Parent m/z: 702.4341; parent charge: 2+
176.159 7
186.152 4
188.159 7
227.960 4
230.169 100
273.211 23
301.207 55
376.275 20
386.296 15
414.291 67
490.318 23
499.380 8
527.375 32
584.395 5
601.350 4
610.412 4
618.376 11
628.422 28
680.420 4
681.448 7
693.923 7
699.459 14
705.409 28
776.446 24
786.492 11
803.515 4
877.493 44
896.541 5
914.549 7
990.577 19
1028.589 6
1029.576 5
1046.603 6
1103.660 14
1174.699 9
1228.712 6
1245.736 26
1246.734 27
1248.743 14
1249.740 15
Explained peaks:
* 376.275 = y1
* 490.318 = y2
* 618.376 = y3
* 705.409 = y4
* 776.446 = y5
* 877.493 = y6
* 990.577 = y7
* 1103.660 = y8
* 301.207 = b1
* 414.291 = b2
* 527.375 = b3
* 628.422 = b4
* 699.459 = b5
* 786.492 = b6
* 914.549 = b7
* 1028.589 = b8
* 601.350 = y3-NH3
* 610.412 = b4-H2O
* 681.448 = b5-H2O
* 896.541 = b7-H2O
* 273.211 = a1
* 386.296 = a2
* 499.380 = a3
* 693.923 = precursor-NH3++
* 230.169 = whole tag
Peptide call: (tmt)-ALITASQNK(tmt) (0.99)
Modified residues: a TMT 6/10/11-plex tag on the N-terminus and a TMT 6/10/11-plex tag on K9; Intensity explained: 80%; Cleavages seen: 8 of 8; Protein match: Translation initiation factor eIF2B subunit alpha (eIF2Balpha, Q9VAD4); Residues: 144-152; Precursor neutral mass: 1402.854 Da; Residues whose order the peaks leave open: none

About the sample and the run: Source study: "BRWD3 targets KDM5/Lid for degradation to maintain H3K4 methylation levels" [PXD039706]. Biological source: Drosophila melanogaster. Conditions of this sample: material: embryos; time: 18-24 h after egg laying; extract: anti-HA immunoprecipitation; mixed conditions: BRWD3-HA IP and Oregon-R control IP, 3 replicates each. Protease for the digest: trypsin. Peptides were fragmented with HCD and the spectra were recorded on Orbitrap Fusion.